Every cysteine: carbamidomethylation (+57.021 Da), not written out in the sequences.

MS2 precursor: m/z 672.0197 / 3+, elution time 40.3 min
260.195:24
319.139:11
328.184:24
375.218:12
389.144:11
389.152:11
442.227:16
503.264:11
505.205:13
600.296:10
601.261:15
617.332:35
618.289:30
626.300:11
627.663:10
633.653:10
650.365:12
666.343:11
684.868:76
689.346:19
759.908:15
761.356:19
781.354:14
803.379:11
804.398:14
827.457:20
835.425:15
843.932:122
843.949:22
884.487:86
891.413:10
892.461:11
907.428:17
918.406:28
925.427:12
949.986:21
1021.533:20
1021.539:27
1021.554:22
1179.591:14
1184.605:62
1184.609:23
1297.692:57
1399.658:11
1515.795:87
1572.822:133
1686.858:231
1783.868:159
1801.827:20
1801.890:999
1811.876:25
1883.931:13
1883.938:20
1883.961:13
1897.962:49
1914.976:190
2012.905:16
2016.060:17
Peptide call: VIDNGFAIYHGPINQN(deam)LK (0.70); or VIDNGFAIYHGPINQ(deam)NLK (0.20); or VIDNGFAIYHGPIN(deam)QNLK (0.05)
Too few site-determining ions to place the modification firmly.
Taxon: Chryseobacterium nematophagum; Measured neutral mass: 2013.037 Da
Peak assignments, assuming the first:
260.195,y(2)
319.139,int NGF
328.184,b(3)
375.218,y(3)
442.227,b(4)
600.296,y(5)-17
617.332,y(5)
666.343,precursor-17(3+)
684.868,y(12)(2+)
827.457,y(7)
835.425,y(15)-17(2+)
843.932,y(15)(2+)
884.487,y(8)
1021.539,y(9)
1184.605,y(10)
1297.692,y(11)
1515.795,y(13)
1572.822,y(14)
1686.858,y(15)
1783.868,y(16)-18
1801.890,y(16)
1897.962,y(17)-17
1914.976,y(17)

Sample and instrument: The origin of the sample is Chryseobacterium nematophagum. Sample conditions: material: culture supernatant (secreted proteins); genotype: wild type; time: overnight culture; extract: TCA precipitation. Proteolytic enzyme: trypsin. Instrument used: timsTOF HT.